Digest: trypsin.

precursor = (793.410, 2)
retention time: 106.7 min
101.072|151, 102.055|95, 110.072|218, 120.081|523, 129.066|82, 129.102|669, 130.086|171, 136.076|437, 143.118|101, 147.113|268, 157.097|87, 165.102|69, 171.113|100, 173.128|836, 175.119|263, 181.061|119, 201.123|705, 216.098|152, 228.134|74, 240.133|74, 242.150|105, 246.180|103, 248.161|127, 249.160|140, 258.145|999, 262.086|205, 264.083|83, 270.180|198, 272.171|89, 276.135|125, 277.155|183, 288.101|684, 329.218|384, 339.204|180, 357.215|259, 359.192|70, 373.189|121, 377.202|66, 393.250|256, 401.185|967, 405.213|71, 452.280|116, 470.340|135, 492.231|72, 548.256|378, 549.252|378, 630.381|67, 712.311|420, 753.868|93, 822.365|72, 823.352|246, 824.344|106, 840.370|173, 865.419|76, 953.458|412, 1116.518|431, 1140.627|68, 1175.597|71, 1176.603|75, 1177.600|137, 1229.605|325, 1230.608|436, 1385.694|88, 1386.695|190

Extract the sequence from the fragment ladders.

From precursor m/z 793.410 and charge 2+, the neutral mass comes to 1584.805 Da.

We read the y series from the C-terminus, starting from water plus a proton (19.018):
y1 147.113: +128.095 = K
y2 248.161: +101.048 = T
y3 377.202: +129.041 = E
y4 492.231: +115.029 = D
y5 549.252: +57.021 = G
y6 712.311: +163.059 = Y
y7 840.370: +128.059 = Q
y8 953.458: +113.088 = L/I
y9 1116.518: +163.060 = Y
y10 1229.605: +113.087 = L/I
y(n) 1385.694: +156.089 = perhaps R, or G + V (order unknown)
From the last y ion to the intact peptide (MH+): 200.12 = perhaps L/I + S, or T + V (order unknown)

b fragments, read from the N-terminus, starting with one proton (1.007):
b2 201.123: +200.116 = perhaps L/I + S, or T + V (order unknown)
b3 258.145: +57.022 = G
b4 357.215: +99.070 = V

Result: [200.116 Da]GVLYLQYGDETK, incomplete where a mass is shown. Mass does not tell L from I, so L stands for either.

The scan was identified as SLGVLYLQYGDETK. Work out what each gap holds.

- SL: calculated 200.116, observed 200.116
Total: 1584.804 Da calculated, 1584.805 Da from the precursor.

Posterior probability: 99%
Fragment matches: 101.072 imm. Q; 102.055 imm. E; 129.102 y1-18; 130.086 y1-17; 136.076 imm. Y; 143.118 int(LG-28); 147.113 y1; 157.097 int(GV); 171.113 int(LG); 173.128 a2; 201.123 b2; 240.133 b3-18; 242.150 int(LQ); 248.161 y2; 249.160 int(LY-28); 258.145 b3; 270.180 int(LGV); 277.155 int(LY); 329.218 a4; 339.204 b4-18; 357.215 b4; 359.192 y3-18; 377.202 y3; 405.213 int(YLQ); 492.231 y4; 549.252 y5; 712.311 y6; 822.365 y7-18; 823.352 y7-17; 840.370 y7; 953.458 y8; 1116.518 y9; 1229.605 y10; 1230.608 y10 isotope; 1385.694 y12